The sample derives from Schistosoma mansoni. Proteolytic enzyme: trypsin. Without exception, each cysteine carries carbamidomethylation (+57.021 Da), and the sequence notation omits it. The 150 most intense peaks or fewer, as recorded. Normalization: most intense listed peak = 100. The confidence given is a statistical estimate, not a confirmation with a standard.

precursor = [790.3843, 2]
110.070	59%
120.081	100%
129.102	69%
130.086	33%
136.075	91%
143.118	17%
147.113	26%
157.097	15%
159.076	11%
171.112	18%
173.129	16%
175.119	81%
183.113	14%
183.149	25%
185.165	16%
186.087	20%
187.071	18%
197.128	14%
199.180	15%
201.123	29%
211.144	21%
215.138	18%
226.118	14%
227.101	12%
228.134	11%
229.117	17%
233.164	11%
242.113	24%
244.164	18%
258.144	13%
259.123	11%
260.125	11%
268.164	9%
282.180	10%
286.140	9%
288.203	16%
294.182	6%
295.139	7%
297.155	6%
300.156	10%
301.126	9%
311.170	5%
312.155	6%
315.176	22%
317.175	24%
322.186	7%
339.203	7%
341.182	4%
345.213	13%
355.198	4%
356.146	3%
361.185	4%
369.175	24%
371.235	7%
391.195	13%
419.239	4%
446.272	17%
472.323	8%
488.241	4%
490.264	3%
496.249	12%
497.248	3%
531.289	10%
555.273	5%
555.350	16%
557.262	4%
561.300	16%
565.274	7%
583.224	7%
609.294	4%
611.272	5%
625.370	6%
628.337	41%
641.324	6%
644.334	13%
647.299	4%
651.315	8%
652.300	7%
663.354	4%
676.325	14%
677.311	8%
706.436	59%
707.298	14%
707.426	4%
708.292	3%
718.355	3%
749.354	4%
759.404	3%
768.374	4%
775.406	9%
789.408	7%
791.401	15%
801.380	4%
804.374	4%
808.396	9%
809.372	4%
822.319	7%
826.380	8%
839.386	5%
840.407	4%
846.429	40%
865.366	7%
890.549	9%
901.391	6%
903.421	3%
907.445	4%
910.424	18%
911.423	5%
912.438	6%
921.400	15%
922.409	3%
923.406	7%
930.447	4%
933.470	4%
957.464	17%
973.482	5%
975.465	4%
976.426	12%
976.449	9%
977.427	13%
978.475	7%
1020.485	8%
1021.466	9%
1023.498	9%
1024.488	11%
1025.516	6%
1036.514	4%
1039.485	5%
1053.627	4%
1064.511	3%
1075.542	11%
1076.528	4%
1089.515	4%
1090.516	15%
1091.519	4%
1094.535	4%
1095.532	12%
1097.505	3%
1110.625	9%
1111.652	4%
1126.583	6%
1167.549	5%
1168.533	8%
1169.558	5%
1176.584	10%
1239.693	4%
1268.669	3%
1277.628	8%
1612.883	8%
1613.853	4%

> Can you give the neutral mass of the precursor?
M = (m/z − 1.00728) × 2 = 1578.754 Da.

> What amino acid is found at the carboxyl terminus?
Arginine (R)

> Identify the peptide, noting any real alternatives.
{"DAVEAAIALDDSSFR": "99%"}

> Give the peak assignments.
120.08: immonium F
159.08: a2
175.12: y1
187.07: b2
258.14: a3
286.14: b3
322.19: y2
496.25: y4
497.25: y4 iso1
557.26: b6
611.27: y5
708.29: y6-H2O
839.39: y7
910.42: y8
911.42: y8 iso1
1023.50: y9
1076.53: y10-H2O
1094.54: y10

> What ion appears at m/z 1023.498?
At m/z 1023.498 the ion is y9, which denotes the last 9 residues (IALDDSSFR), charge 1+.

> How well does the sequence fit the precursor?
Calculation gives m/z 790.3836, hence an error of +0.9 ppm.

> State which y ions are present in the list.
y1, y2, y4, y5, y7, y8, y9 and y10.

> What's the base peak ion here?
m/z: 120.081 | Ion: immonium F | Description: the immonium ion of phenylalanine